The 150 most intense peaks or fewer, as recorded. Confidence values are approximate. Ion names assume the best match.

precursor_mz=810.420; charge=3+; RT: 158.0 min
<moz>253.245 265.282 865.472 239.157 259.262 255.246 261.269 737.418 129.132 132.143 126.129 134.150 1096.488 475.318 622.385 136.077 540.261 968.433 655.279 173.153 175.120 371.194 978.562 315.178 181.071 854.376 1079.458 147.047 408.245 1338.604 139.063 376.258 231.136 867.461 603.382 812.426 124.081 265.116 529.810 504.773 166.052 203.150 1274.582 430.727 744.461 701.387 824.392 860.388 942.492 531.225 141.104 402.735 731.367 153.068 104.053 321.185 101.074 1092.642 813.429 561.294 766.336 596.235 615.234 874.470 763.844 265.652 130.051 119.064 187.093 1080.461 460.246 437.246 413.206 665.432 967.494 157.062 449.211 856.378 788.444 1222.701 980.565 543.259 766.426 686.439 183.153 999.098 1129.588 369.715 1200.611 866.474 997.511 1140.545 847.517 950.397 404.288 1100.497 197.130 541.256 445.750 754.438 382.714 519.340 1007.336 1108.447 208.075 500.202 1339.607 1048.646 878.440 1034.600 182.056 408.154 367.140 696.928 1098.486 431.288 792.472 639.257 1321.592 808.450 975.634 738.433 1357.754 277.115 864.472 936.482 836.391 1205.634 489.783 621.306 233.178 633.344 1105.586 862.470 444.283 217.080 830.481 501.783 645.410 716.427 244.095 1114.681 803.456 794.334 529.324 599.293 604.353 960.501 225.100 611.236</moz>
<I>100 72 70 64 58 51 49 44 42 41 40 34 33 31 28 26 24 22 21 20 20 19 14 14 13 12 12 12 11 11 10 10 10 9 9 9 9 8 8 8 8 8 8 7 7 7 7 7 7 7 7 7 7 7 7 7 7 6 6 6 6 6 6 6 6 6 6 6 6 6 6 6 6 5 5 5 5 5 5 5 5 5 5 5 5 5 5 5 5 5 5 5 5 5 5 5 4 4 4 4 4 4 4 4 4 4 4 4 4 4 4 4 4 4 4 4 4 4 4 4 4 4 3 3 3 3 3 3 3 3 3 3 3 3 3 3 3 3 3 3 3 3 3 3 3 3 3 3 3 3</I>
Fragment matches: 104.053 immonium M | 126.129 tag reporter | 129.132 tag reporter | 132.143 tag reporter | 134.150 tag reporter | 136.077 immonium Y | 175.120 y1+ | 371.194 internal ELQ | 376.258 b1+ | 475.318 b2+ | 540.261 y4+ | 622.385 b3+ | 655.279 y5+ | 737.418 b4+ | 854.376 y7+ | 865.472 b5+ | 866.474 b5+ M+1 | 950.397 y8-H2O+ | 968.433 y8+ | 978.562 b6+ | 1079.458 y9-NH3+ | 1080.461 y9-NH3+ M+1 | 1096.488 y9+ | 1321.592 y11-NH3+ | 1338.604 y11+ | 1339.607 y11+ M+1
Shortlist: {"[+304.2071]-AVFDQIIELQNAQDAMYR": "99%"}
Calculated mass: 2428.2381 Da; Bond coverage: 13 of 17; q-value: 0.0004; Protein match: Gamma-tubulin complex component 3 (Tubgcp3, G3HK64); Species: Cricetulus griseus; Precursor neutral mass: 2428.238 Da; Residues the ladder does not order: E8-L9, A12-Q13, A15-Y17

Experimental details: Species sampled: Cricetulus griseus. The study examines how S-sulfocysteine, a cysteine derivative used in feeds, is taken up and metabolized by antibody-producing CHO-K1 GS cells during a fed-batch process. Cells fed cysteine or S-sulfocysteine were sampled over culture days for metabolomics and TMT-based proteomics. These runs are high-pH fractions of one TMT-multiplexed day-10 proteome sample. Recorded for this sample: run type: fraction series; strain: CHO-K1 GS; material: cells; extract: tryptic peptides, high pH reversed-phase fraction; fraction: fraction 3. The proteins had been digested by trypsin. MS/MS acquired on timsTOF Pro.